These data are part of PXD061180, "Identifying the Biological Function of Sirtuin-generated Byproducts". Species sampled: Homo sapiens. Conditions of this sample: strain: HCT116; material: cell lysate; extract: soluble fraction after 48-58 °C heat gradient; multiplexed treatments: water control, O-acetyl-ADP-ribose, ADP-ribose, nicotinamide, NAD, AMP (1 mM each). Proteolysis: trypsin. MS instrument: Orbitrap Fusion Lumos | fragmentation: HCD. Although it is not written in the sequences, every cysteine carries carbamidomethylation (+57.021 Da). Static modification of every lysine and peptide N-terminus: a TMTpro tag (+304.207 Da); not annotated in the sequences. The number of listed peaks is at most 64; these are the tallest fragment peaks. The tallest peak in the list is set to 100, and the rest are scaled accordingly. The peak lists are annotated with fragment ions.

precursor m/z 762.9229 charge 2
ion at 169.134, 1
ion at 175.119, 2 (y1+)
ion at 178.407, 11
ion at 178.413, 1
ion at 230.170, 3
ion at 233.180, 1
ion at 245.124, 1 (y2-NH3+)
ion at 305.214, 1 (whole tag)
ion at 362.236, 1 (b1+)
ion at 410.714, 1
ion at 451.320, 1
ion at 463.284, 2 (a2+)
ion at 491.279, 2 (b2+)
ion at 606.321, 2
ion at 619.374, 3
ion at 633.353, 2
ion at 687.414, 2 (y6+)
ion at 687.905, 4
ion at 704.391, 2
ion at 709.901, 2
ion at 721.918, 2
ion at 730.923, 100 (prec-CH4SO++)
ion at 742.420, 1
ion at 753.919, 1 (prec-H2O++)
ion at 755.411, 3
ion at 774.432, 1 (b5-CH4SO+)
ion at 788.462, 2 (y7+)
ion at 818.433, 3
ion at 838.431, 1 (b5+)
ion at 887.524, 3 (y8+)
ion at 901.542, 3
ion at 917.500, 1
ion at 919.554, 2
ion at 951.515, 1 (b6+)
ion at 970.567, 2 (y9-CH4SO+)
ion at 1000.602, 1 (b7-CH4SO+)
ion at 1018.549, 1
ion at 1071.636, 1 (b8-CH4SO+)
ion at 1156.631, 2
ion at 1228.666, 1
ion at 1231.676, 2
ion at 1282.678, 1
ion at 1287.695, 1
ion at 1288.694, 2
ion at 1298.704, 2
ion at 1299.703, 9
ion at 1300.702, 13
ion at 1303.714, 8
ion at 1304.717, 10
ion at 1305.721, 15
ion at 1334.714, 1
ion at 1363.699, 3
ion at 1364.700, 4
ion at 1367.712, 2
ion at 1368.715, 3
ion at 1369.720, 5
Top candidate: GEM(+15.99)VTILAQSR [90%]
Mods: oxidation on M3
Molecular formula: C58[13C]7H114N16[15N]2O21S
Monoisotopic mass: 1523.8302 Da
Mass error: +0.7 ppm
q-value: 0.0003